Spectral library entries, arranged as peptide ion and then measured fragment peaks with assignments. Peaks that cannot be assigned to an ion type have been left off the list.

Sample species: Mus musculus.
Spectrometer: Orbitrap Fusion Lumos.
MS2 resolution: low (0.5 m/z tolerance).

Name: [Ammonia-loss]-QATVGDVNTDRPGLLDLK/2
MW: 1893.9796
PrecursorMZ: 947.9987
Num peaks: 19
129.1 52 y1-H2O
147.1 70 y1
242.2 21 y2-H2O
256.1 20 a3
260.2 100 y2
284.1 38 b3
355.2 47 a4
365.2 34 b4-H2O
375.3 25 y3
383.2 47 b4
440.2 21 b5
555.3 27 b6
755.4 31 y7
911.6 36 y8
912.5 20 y8 M+1
1127.7 18 y10
1241.7 44 y11
1242.7 31 y11 M+1
1340.8 21 y12
ID confidence: 99%

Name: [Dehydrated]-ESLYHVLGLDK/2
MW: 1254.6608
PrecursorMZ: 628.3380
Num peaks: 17
129.1 54 y1-H2O
136.1 100 Y immonium
147.1 63 y1
199.1 23 b2
262.1 67 y2
284.1 25 a3
391.3 51 y7++
432.2 40 y4
545.3 53 y5
612.3 96 b5
613.3 45 b5 M+1
644.5 38 y6
711.3 46 b6
781.5 31 y7
824.5 22 b7
881.5 33 b8
882.4 22 b8 M+1
ID confidence: 99%